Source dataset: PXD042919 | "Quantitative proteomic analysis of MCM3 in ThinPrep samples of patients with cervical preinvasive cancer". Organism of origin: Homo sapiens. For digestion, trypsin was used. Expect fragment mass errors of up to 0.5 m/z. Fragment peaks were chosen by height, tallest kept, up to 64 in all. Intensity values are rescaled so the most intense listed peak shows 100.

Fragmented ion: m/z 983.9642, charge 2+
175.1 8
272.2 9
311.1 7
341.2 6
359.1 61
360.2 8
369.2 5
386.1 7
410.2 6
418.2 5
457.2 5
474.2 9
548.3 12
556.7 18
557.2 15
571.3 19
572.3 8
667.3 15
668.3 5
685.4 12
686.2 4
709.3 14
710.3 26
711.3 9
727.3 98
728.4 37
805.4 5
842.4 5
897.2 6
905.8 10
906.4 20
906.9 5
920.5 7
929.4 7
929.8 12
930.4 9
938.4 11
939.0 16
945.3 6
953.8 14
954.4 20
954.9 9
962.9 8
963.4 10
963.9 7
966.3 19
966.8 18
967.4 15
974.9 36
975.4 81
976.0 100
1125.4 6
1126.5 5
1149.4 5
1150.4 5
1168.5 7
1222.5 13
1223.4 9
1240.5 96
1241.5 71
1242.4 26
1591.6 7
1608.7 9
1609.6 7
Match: FYVVAC(cam)DNRDPRDSPR
Posterior probability: 99%
Alternatives: n/a
Modifications: carbamidomethylation on C6; Formula: C83H127N27O27S; Monoisotopic mass: 1965.9115 Da; Mass error: +1.2 ppm; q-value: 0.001; Organism: Homo sapiens; Measured neutral mass: 1965.914 Da
Peak labels: 727.3 is y6 | 1240.5 is b10 | 975.4 is p-H2O++ | 1241.5 is b10 isotope | 359.1 is y3 | 728.4 is y6 isotope | 710.3 is y6-NH3 | 556.7 is y9++ | 709.3 is y6-H2O | 1222.5 is b10-H2O | 685.4 is y11-H2O++ | 474.2 is y4 | 272.2 is y2 | 1608.7 is b13 | 711.3 is y6-NH3 isotope | 360.2 is y3 isotope | 175.1 is y1 | 1591.6 is b13-NH3 | 1609.6 is b13 isotope | 311.1 is b2 | 410.2 is b3 | 1125.4 is b9 | 341.2 is y3-H2O | 1126.5 is b9 isotope | 842.4 is y7 | 457.2 is y4-NH3